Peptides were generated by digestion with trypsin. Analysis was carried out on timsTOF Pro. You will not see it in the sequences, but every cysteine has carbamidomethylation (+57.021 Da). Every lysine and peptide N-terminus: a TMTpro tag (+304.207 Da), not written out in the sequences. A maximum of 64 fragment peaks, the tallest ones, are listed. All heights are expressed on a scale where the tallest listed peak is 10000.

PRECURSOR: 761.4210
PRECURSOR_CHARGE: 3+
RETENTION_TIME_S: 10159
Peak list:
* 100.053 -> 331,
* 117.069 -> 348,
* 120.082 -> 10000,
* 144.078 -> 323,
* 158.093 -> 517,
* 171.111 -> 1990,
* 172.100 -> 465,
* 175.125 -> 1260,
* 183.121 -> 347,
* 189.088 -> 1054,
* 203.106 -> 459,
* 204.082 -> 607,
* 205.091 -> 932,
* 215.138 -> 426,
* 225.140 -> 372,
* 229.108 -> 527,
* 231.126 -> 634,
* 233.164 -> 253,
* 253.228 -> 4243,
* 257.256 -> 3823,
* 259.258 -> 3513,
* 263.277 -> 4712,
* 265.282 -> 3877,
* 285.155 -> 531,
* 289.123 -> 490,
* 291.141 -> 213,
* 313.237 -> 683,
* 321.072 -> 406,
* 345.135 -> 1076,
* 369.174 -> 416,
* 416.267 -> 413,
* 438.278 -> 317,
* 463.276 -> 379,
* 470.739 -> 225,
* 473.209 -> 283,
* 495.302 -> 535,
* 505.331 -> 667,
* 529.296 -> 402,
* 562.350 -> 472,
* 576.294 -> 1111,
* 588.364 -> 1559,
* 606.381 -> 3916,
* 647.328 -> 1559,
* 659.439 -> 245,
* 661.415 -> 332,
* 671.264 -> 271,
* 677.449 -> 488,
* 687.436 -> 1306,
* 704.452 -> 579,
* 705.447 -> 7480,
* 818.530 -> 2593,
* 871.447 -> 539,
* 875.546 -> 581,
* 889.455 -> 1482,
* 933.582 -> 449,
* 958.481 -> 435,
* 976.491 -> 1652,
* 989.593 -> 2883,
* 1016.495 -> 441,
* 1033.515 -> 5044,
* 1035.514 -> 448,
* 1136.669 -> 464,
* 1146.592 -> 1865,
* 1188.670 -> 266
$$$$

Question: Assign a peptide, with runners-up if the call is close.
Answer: SITVIGGGFLGSELACALGR
Confidence in the match: 0.99

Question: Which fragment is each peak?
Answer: 416.27 y4, 576.29 y5 +C, 647.33 y6 +A, 889.46 y8 +EL, 976.49 y9 +S, 1033.52 y10 +G, 1146.59 y11 +L, 505.33 b2 +SI, 606.38 b3 +T, 705.45 b4 +V, 818.53 b5 +I, 875.55 b6 +G, 989.59 b8 +GG, 1136.67 b9 +F, 158.09 y1-NH3, 871.45 y8-H2O, 958.48 y9-H2O, 1016.50 y10-NH3, 588.36 b3-H2O, 687.44 b4-H2O, 677.45 a4, 171.11 int(IG), 215.14 int(IT), 285.16 int(IGGG), 120.08 immonium F

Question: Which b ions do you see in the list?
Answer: b2, b3, b4, b5, b6, b8 and b9.

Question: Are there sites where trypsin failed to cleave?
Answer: Missed sites: 0.

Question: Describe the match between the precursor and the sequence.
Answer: The deviation from the calculated m/z of 761.4214 is -0.6 ppm.